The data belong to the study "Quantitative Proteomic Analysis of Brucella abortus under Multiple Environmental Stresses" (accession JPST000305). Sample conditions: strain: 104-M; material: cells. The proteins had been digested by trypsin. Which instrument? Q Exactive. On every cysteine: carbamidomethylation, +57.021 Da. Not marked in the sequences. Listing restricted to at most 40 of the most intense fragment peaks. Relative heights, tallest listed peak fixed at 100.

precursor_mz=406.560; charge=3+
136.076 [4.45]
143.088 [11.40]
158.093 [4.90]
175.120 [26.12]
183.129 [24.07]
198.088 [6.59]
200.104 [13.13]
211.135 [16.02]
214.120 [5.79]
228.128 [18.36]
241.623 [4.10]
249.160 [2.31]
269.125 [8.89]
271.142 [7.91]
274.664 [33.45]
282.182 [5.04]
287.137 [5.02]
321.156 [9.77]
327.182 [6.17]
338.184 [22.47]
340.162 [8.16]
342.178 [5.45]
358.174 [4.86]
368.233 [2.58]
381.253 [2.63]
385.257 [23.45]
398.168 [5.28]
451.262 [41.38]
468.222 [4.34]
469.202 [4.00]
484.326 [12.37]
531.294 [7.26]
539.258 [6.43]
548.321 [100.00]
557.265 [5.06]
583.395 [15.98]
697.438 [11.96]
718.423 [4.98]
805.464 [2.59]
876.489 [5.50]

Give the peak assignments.
Imm-Y 136.08 | y1-NH3 158.09 | y1 175.12 | int AQ 200.10 | b3 214.12 | int QAS-H2O 269.13 | int AAQ 271.14 | y4²⁺ 274.66 | int QAS 287.14 | y2-NH3 321.16 | y2 338.18 | b4 342.18 | int AQAS 358.17 | int GLPL 381.25 | y3 451.26 | y4-NH3 531.29 | b7-H2O 539.26 | y4 548.32 | b7 557.27 | y6 718.42 | y7 805.46 | y8 876.49

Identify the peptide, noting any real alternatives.
AAAQASGLPLYR 0.99
Probably co-isolated: LNVVPLR [z=2] - y3 385.26 | y4 484.33 | y5 583.40 | y6 697.44